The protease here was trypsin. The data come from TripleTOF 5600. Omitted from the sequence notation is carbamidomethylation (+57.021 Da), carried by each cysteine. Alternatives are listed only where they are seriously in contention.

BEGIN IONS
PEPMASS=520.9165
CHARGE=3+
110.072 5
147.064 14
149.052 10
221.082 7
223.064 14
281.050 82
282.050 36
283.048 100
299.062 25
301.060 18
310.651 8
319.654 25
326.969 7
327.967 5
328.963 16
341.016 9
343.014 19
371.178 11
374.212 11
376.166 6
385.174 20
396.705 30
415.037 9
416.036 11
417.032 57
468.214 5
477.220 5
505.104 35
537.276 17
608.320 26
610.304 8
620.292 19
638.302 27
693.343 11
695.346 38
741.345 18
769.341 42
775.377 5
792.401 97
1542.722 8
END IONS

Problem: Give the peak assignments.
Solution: 374.212 = y3 | 537.276 = y4 | 608.320 = y5 | 695.346 = y6 | 792.401 = y7 | 396.705 = y7^2+ | 638.302 = b5 | 319.654 = b5^2+ | 769.341 = b6 | 385.174 = b6^2+ | 477.220 = b8^2+ | 775.377 = y7-NH3 | 620.292 = b5-H2O | 310.651 = b5-H2O^2+ | 376.166 = b6-H2O^2+ | 468.214 = b8-H2O^2+ | 610.304 = a5 | 741.345 = a6 | 110.072 = H immonium

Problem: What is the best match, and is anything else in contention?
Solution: HREQSMPSAYAQR
How sure: high
Competing matches: none

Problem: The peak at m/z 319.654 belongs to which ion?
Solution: The ion b5^2+ accounts for m/z 319.654: the first 5 residues (HREQS), charge 2+.

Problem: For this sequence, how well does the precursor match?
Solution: Calc. m/z 520.9160, error +0.9 ppm.

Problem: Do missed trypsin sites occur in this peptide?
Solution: 1 skipped, after R2.